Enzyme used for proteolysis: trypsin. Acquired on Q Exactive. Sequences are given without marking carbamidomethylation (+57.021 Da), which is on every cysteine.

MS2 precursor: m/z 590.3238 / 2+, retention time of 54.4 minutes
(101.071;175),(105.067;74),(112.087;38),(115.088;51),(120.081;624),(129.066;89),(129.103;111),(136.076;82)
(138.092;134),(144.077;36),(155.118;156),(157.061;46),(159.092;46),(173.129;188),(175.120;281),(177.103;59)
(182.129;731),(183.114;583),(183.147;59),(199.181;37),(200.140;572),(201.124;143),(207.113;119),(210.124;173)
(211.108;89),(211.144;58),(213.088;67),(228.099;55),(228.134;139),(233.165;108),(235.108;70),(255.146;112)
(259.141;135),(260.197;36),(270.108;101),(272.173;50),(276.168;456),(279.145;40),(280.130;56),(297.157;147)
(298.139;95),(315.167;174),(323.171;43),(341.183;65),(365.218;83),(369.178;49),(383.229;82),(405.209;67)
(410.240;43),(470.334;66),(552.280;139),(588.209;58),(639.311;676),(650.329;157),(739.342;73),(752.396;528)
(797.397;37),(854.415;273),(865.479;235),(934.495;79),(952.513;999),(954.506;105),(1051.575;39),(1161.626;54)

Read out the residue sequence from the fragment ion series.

The precursor sits at m/z 590.3238 with charge 2+, so the neutral mass is 1178.633 Da.

y ladder, read from the C-terminal end, beginning with water plus a proton (19.018):
y1 175.120: +156.102 = R
y2 276.168: +101.048 = T
y3 405.209: +129.041 = E
y4 552.280: +147.071 = F
y5 639.311: +87.031 = S
y6 752.396: +113.085 = L/I
y7 865.479: +113.083 = L/I
y8 952.513: +87.034 = S
y9 1051.575: +99.062 = V
Last y -> MH+ (whole peptide): 128.07 = Q

b ladder from the N-terminus, baseline proton = 1.007:
b2 228.134: +227.127 = possibly A + R, or L/I + N, or Q + V (order not shown)
b3 315.167: +87.033 = S

matched_peptide = QVSLLSFETR; calculated_mass = 1178.630 Da. Note that the steps do not separate L from I.

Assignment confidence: 0.99
Fragment assignments:
m/z 101.071: a1
m/z 112.087: R-17 immonium
m/z 120.081: F immonium
m/z 173.129: SL-28 internal
m/z 175.120: y1
m/z 183.114: SL-18 internal
m/z 200.140: a2
m/z 201.124: SL internal
m/z 207.113: SF-28 internal
m/z 210.124: b2-18
m/z 211.108: b2-17
m/z 228.134: b2
m/z 235.108: SF internal
m/z 259.141: y2-17
m/z 276.168: y2
m/z 297.157: b3-18
m/z 298.139: b3-17
m/z 315.167: b3
m/z 405.209: y3
m/z 410.240: b4-18
m/z 552.280: y4
m/z 639.311: y5
m/z 752.396: y6
m/z 865.479: y7
m/z 934.495: y8-18
m/z 952.513: y8
m/z 1051.575: y9
Another precursor seems to contribute: SCAPDGVQVGFGSFSPR, charge 3, m/z 589.94; its peaks: y2 272.173, b6 588.209, y6 650.329, y7 797.397, y8 854.415